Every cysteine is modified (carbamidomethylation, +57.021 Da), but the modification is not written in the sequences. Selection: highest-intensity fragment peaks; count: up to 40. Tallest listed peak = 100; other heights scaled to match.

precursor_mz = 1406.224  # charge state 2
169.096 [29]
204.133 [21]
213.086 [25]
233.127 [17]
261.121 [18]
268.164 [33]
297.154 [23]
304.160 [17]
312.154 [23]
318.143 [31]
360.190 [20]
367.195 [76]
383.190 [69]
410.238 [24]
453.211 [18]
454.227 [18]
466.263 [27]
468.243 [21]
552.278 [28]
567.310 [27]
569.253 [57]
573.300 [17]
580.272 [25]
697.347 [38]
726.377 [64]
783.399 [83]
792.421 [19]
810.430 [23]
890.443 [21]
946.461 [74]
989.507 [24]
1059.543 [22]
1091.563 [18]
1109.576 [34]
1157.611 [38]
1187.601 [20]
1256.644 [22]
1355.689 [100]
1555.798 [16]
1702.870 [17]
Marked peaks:
| m/z | ion |
|---|---|
| 204.133 | y2 +GK |
| 367.195 | y3 +Y |
| 466.263 | y4 +V |
| 726.377 | y6 +PY |
| 783.399 | y7 +G |
| 946.461 | y8 +Y |
| 1059.543 | y9 +I |
| 1187.601 | y11 +GA |
| 1355.689 | y13 +PA |
| 1555.798 | y15 +SL |
| 1702.870 | y16 +F |
| 468.243 | b5 |
| 567.310 | b6 +V |
| 1109.576 | b11 |
| 1256.644 | b12 +F |
| 1091.563 | b11-H2O |
| 169.096 | int. PA |
| 233.127 | int. PY-CO |
| 261.121 | int. PY |
| 268.164 | int. PAV |
| 297.154 | int. PAGA |
| 318.143 | int. YGP |
| 360.190 | int. PYV |
| 383.190 | int. PAVD |
| 410.238 | int. PAGAI |
| 454.227 | int. PAVDA |
| 569.253 | int. PAVDAD |
| 573.300 | int. PAGAIY |
| 580.272 | int. PYVYG |
Proposed peptide: N(deam)ALPAVDADKLFSLPAGAIYGPYVYGK
Conf.: 90%
Alternatives: none
Elemental formula: C133H199N29O38
Calculated mass: 2810.4531 Da
Share of listed intensity explained: 79%
Bonds covered: 13 of 26
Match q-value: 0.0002
Precursor neutral mass: 2810.433 Da
Order not fixed by the main ion series: N1-A5, D7-L11, S13-L14, P15-A16, G17-A18, P22-Y23, G26-K27

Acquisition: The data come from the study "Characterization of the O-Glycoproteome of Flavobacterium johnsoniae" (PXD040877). Sample organism: Flavobacterium johnsoniae UW101. Sample details: strain: UW101; material: soluble fraction; extract: SDS-PAGE gel bands, trypsin digest. The proteins were cleaved with trypsin. What were the spectra measured on? Orbitrap Fusion Lumos.